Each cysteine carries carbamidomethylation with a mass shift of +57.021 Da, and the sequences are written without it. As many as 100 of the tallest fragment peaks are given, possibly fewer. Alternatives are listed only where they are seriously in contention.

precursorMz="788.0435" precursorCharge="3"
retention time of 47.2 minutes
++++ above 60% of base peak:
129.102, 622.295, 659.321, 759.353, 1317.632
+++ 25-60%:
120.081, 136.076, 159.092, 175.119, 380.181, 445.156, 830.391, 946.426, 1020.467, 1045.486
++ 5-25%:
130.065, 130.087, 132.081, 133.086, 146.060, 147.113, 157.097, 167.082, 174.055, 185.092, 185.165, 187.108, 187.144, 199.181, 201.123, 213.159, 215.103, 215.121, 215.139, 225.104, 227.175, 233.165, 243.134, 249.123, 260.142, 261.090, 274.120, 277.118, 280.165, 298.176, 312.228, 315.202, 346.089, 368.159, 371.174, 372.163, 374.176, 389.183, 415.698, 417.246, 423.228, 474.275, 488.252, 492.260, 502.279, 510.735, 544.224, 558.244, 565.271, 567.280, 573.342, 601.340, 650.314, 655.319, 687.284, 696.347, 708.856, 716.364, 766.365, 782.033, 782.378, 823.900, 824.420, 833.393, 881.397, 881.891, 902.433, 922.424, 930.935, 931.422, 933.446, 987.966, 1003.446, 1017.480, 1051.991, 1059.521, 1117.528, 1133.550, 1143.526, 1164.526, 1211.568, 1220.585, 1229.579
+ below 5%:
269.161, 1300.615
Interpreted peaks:
y1 +R: 175.12
y4 +FQD: 565.27
y5 +G: 622.30
y6 +H: 759.35
y6 2+: 380.18
y7 +A: 830.39
y7 2+: 415.70
y8 +W[Trp->Kynurenin]: 1020.47
y8 2+: 510.74
y9 +L: 1133.55
y9 2+: 567.28
y10 +S: 1220.59
y11 +P: 1317.63
y11 2+: 659.32
y12 2+ +V: 708.86
y13 2+ +D: 766.37
y15 2+ +DD: 881.40
y16 2+ +V: 930.94
y18 2+ +EI: 1051.99
y19 2+ +M: 1117.53
b2 +KM: 260.14
b3 +E: 389.18
b5 +IV: 601.34
b6 +D: 716.36
b8 +DD: 946.43
b9 +V: 1045.49
b11 +PS: 1229.58
y8-NH3: 1003.45
y11-NH3: 1300.62
y11-H2O 2+: 650.31
y16-NH3 2+: 922.42
b3-H2O: 371.17
b3-NH3: 372.16
b11-H2O: 1211.57
a5: 573.34
precursor-H2O 3+: 782.03
precursor-NH3 3+: 782.38
PS-CO internal: 157.10
PS-H2O internal: 167.08
PS internal: 185.09
IV-CO internal: 185.17
VD-CO internal: 187.11
SL internal: 201.12
IV internal: 213.16
VD internal: 215.10
EI-CO internal: 215.14
EI internal: 243.13
ME internal: 261.09
PSL-H2O internal: 280.17
PSL internal: 298.18
DDD internal: 346.09
MEI internal: 374.18
VDDD internal: 445.16
PSLW[Trp->Kynurenin] internal: 488.25
PSLW[Trp->Kynurenin]AH internal: 696.35
imm(F): 120.08
imm(W): 159.09
Match: KMEIVDDDVPSLW[Trp->Kynurenin]AHGFQDR
Posterior probability: 0.90
Theoretical neutral mass: 2361.1059 Da | Mass error: +1.2 ppm | Share of listed intensity explained: 69% | Backbone bonds with an ion: 17 of 19 | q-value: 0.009 | Source protein: Beta-crystallin B3 (CRYBB3, P19141) | Protein positions: 128-147 | Organism: Bos taurus | Measured neutral mass: 2361.109 Da

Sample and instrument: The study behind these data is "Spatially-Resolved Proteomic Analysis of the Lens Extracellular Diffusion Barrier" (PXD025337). The sample analysed here came from Bos taurus. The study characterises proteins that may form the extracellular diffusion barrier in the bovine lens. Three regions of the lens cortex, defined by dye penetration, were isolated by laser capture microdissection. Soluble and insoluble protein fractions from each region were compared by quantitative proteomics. Experimental condition: material: lens cortex (laser capture microdissected). Protein cleavage by trypsin. Instrument used: Q Exactive Plus. Fragmentation used: HCD.